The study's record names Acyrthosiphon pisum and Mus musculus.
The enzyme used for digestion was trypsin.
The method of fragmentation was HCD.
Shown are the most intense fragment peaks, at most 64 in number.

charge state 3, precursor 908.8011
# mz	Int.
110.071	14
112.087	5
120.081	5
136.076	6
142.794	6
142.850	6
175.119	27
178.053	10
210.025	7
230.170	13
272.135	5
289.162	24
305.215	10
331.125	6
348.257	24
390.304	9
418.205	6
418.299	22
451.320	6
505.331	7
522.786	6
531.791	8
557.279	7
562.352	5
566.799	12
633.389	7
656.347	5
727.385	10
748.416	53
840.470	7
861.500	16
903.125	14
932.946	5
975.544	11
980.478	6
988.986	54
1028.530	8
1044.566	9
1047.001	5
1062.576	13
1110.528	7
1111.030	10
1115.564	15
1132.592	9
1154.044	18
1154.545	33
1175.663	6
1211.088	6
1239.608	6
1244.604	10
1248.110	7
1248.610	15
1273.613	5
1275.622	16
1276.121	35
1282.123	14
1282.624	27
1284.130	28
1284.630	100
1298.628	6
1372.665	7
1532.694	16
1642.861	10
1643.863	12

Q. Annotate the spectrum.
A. immonium R-NH3 (112.09), y1 (175.12), y2-NH3 (272.14), y2 (289.16), tag ion (305.22), int. SGAD (331.13), a1 (390.30), y3 (418.21), b1 (418.30), b2 (505.33), y4-NH3 (557.28), b3 (562.35), y10^2 (566.80), b4 (633.39), y5-NH3 (656.35), y6-NH3 (727.39), b5 (748.42), y7-NH3 (840.47), b6 (861.50), precursor-NH3^3 (903.13), b7 (975.54), y17-NH3^2 (980.48), y17^2 (988.99), y9-NH3 (1028.53), b8-H2O (1044.57), b8 (1062.58), y20^2 (1110.53), y20^2 iso1 (1111.03), y10-NH3 (1115.56), y10 (1132.59), y21^2 (1154.04), y21^2 iso1 (1154.55), b9 (1175.66), y11-NH3 (1244.60), y12-NH3 (1372.67), y13-NH3 (1532.69)

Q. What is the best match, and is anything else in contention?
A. [TMTpro]-ISGADINSIC[Carbamidomethyl]QESGMLAVRENR
Probability: 0.99

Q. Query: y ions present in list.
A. y1, y2, y3, y10, y17, y20 and y21.

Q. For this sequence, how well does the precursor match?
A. From the calculated m/z, 908.7958, an error of +5.8 ppm follows.